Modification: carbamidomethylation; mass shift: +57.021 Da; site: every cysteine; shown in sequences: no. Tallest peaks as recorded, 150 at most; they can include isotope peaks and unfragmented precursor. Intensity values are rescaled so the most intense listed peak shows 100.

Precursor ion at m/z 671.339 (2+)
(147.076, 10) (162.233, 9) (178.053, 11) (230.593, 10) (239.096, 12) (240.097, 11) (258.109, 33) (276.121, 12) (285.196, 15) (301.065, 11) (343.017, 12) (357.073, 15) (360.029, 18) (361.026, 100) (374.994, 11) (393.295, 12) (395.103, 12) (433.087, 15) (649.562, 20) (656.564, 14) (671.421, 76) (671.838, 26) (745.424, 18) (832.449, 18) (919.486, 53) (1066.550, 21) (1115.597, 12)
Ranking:
* SSTFSSGANDKLK (prob. 0.90)
Molecular formula: C56H92N16O22
Calculated monoisotopic mass: 1340.6572 Da
Intensity explained: 28%
Bonds covered: 4 of 12
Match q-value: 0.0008
Protein: Speckle-type POZ protein (SPOP, O43791)
Peak identities: 147.076 a2; 258.109 b3-H2O; 276.121 b3; 745.424 y7; 832.449 y8; 919.486 y9; 1066.550 y10

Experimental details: The sample under study is from Homo sapiens. Experimental condition: strain: HTR-8/SVneo; material: cell lysate; treatment: anti-HA immunoprecipitation; extract: anti-HA immunoprecipitate, in-gel tryptic digest. Protease: trypsin. Recorded on Orbitrap Eclipse. The software merged each recognised isotope cluster into one peak at charge 1.